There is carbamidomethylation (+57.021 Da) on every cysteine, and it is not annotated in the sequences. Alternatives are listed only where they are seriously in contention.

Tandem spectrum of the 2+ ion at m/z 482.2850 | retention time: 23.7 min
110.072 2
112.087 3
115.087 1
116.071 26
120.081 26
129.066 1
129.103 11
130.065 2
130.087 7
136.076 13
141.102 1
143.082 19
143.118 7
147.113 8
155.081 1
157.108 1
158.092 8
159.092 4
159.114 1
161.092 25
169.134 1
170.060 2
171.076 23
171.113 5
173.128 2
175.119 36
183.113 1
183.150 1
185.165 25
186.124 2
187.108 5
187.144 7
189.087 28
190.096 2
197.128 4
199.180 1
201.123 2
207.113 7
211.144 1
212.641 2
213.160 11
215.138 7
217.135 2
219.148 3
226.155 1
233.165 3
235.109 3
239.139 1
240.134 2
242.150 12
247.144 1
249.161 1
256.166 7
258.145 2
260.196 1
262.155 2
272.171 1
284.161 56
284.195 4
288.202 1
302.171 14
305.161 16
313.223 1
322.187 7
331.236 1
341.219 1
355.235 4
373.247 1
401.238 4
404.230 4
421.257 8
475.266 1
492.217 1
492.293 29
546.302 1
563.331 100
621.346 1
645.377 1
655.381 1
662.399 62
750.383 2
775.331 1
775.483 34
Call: STLVAAVFR - firm, 99%
Modified residues: none
Chemical formula: C44H74N12O12
Precursor error: +0.6 ppm
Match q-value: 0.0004
Precursor neutral mass: 962.555 Da
Fragment ions: y5 at 563.331, y6 at 662.399, b3-H2O at 284.161, y1 at 175.119, y7 at 775.483, y4 at 492.293, b2 at 189.087, imm. F at 120.081, internal LV-CO at 185.165, a2 at 161.092, b2-H2O at 171.076, internal AA at 143.082, y2-NH3 at 305.161, b3 at 302.171, internal VAA at 242.150, internal LV at 213.160, y3 at 421.257, y1-NH3 at 158.092, internal VA-CO at 143.118, y2 at 322.187, internal TL-CO at 187.144, internal TL at 215.138, internal VA at 171.113, internal LVAA at 355.235, internal TL-H2O at 197.128, y3-NH3 at 404.230, b4 at 401.238, internal LVA at 284.195, internal VF-CO at 219.148, imm. R-NH3 at 112.087, y1-H2O at 157.108, internal AA-CO at 115.087, a4 at 373.247, y4-NH3 at 475.266, internal VAAV at 341.219, internal VF at 247.144, y5-NH3 at 546.302, y6-NH3 at 645.377

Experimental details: enzyme=trypsin. For these measurements the instrument was Q Exactive.